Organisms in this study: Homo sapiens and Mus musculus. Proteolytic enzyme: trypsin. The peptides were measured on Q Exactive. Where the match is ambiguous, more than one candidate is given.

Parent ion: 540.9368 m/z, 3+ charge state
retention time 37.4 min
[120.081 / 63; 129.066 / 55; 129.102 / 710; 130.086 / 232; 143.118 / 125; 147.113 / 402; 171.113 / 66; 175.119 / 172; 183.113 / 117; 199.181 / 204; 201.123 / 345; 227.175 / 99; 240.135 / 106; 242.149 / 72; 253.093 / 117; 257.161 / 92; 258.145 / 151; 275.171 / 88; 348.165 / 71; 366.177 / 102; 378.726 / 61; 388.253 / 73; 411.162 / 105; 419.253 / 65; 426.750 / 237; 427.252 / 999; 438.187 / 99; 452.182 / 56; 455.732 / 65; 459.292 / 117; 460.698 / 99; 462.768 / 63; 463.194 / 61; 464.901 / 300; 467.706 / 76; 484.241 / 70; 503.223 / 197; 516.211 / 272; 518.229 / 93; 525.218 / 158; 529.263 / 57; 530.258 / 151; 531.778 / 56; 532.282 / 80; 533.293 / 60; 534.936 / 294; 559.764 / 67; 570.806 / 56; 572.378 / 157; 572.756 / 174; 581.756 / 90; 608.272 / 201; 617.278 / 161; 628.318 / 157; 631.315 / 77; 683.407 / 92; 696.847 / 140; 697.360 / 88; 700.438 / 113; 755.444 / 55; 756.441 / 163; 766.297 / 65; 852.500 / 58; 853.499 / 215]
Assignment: EVHDSESHQLALQK
Assignment confidence: confident
Mods: none
Chemical formula: C68H109N21O25
Calculated mass: 1619.7903 Da
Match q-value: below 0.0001
Neutral mass: 1619.789 Da
Stretches of unproven order: E1-V2, S5-E6
Assigned peaks: 129.102: y1-H2O | 147.113: y1 | 201.123: a2 | 464.901: y12^3 | 534.936: prec-H2O^3 | 516.211: b9-H2O^2 | 130.086: y1-NH3 | 608.272: b11-H2O^2 | 572.756: b10-H2O^2 | 617.278: b11^2 | 525.218: b9^2 | 628.318: y11^2 | 572.378: y5 | 258.145: y2-NH3 | 696.847: y12^2 | 459.292: y4 | 253.093: int(HD) | 700.438: y6 | 366.177: b3 | 257.161: y2-H2O | 683.407: y6-NH3 | 581.756: b10^2 | 275.171: y2 | 388.253: y3 | 242.149: int(QL) | 348.165: b3-H2O | 419.253: y7^2 | 766.297: b7-H2O | 462.768: y8^2 | 463.194: b4-H2O | 570.806: y10^2 | 452.182: b8-H2O^2